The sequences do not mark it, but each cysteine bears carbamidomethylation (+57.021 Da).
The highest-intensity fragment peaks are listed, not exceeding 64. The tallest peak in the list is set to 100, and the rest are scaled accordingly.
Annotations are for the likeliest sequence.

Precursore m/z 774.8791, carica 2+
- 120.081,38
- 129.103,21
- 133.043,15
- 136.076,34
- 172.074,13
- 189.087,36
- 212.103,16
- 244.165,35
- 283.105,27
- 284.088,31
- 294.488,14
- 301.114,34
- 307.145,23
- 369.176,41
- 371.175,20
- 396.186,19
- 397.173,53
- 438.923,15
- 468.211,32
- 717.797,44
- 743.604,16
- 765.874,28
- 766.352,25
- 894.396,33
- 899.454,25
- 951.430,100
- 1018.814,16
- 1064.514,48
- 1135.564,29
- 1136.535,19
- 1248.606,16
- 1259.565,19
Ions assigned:
  244.17 y2 +PK
  766.35 y7
  951.43 y10 +GGA
  1064.51 y11 +L
  1135.56 y12 +A
  301.11 b3 +QGD
  129.10 y1-18
  283.11 b3-18
  284.09 b3-17
  396.19 b4-18
  397.17 b4-17
  468.21 b5-17
  765.87 prec-18^2
  120.08 immonium F
  133.04 immonium C(cam)
Possible identities:
* QGDLALGGACASGFPK, probability 90%
PTMs: only the fixed ones
Bond coverage: 6 of 15
From protein: Peptidase S9 prolyl oligopeptidase catalytic domain-containing protein (DDB_G0293204, Q54C12)
Residues: 463-478

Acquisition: Origin (species): Dictyostelium discoideum. Sample details: material: culture supernatant (secretome); treatment: starvation; time: 6 h; medium: phosphate buffer-sorbitol with 100 µM CaCl2. The proteins were cleaved with trypsin. Analysis was carried out on Q Exactive.